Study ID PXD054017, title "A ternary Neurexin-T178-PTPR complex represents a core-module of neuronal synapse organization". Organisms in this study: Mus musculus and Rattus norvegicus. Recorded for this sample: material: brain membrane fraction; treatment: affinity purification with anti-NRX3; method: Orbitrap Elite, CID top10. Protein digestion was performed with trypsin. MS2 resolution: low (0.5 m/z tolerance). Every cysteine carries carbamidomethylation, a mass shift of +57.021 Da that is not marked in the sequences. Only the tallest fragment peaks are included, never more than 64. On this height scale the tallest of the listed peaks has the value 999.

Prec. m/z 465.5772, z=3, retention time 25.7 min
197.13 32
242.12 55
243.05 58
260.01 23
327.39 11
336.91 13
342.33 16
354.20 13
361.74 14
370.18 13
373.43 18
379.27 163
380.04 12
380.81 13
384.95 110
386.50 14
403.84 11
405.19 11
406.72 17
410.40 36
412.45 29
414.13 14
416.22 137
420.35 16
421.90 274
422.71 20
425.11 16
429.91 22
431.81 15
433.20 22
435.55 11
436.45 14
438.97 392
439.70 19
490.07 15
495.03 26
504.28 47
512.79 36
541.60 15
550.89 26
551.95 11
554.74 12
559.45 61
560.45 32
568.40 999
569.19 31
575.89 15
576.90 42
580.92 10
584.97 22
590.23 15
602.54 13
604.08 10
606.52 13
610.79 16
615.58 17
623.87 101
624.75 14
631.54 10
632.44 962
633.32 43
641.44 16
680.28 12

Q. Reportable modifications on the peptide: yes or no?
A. Nope.

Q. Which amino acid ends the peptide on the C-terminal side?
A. Lysine, symbol K.

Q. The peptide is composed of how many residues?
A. 12 residues long.

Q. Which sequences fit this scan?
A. MGAFLDKPKMEK, very high

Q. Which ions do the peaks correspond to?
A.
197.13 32 unassigned
242.12 55 b3-H2O
243.05 58 unassigned
260.01 23 b3
327.39 11 unassigned
336.91 13 unassigned
342.33 16 unassigned
354.20 13 unassigned
361.74 14 unassigned
370.18 13 unassigned
373.43 18 unassigned
379.27 163 y9^3 or a4
380.04 12 unassigned
380.81 13 unassigned
384.95 110 unassigned
386.50 14 unassigned
403.84 11 unassigned
405.19 11 unassigned
406.72 17 unassigned
410.40 36 unassigned
412.45 29 unassigned
414.13 14 unassigned
416.22 137 unassigned
420.35 16 unassigned
421.90 274 b8-H2O^2 or y11^3
422.71 20 unassigned
425.11 16 unassigned
429.91 22 unassigned
431.81 15 unassigned
433.20 22 unassigned
435.55 11 unassigned
436.45 14 unassigned
438.97 392 unassigned
439.70 19 unassigned
490.07 15 unassigned
495.03 26 unassigned
504.28 47 unassigned
512.79 36 unassigned
541.60 15 unassigned
550.89 26 unassigned
551.95 11 unassigned
554.74 12 unassigned
559.45 61 unassigned
560.45 32 unassigned
568.40 999 y9^2
569.19 31 unassigned
575.89 15 unassigned
576.90 42 unassigned
580.92 10 unassigned
584.97 22 unassigned
590.23 15 unassigned
602.54 13 unassigned
604.08 10 unassigned
606.52 13 unassigned
610.79 16 unassigned
615.58 17 unassigned
623.87 101 unassigned
624.75 14 unassigned
631.54 10 unassigned
632.44 962 y5 or y11^2
633.32 43 unassigned
641.44 16 unassigned
680.28 12 unassigned

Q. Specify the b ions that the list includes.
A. b3.

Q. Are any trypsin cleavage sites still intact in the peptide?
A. The chain stayed uncut after K9, which makes 1.